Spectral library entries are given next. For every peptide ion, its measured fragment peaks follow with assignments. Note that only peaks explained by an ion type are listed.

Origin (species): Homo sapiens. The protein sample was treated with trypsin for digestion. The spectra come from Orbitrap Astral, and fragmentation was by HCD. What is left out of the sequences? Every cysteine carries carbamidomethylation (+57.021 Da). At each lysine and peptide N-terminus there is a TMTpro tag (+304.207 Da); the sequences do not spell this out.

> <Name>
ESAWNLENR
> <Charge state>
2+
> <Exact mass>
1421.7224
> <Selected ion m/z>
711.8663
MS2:
'112.087','184' = imm R-NH3;
'158.092','149' = y1-NH3;
'159.092','283' = imm W;
'175.119','614' = y1;
'228.133','144' = int NL;
'272.135','420' = y2-NH3;
'289.162','999' = y2;
'301.130','211' = int WN;
'305.214','105' = cleaved tag;
'434.259','317' = b1;
'521.290','262' = b2;
'531.288','223' = y4;
'564.327','116' = a3;
'592.322','680' = b3;
'628.307','212' = y5-NH3;
'702.863','115' = precursor-H2O++;
'703.352','112' = precursor-NH3++;
'750.407','149' = a4;
'778.403','248' = b4;
'831.415','120' = y6;
'892.450','531' = b5;
'989.480','710' = y8;
'1005.527','201' = b6;
'1134.574','226' = b7
$$$$
Chance of being right: 99%

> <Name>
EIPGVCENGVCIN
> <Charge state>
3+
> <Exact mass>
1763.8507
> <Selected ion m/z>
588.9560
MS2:
'246.126','171' = int CI-CO;
'246.144','204' = y2;
'274.121','144' = int CI;
'301.113','134' = int ENG;
'414.178','92' = int PGVC;
'434.255','632' = b1;
'519.344','112' = a2;
'547.341','999' = b2;
'701.418','814' = b4;
'800.483','456' = b5;
'960.513','102' = b6
$$$$
Chance of being right: 99%

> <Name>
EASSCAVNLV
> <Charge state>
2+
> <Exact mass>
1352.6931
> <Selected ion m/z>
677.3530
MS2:
'231.170','167' = y2;
'434.260','317' = b1;
'505.296','174' = b2;
'574.316','370' = b3-H2O;
'592.323','470' = b3;
'661.346','493' = b4-H2O;
'679.355','188' = b4;
'821.378','241' = b5-H2O;
'839.394','390' = b5;
'882.428','181' = a6;
'910.424','999' = b6;
'1009.491','521' = b7;
'1123.534','239' = b8
$$$$
Chance of being right: 99%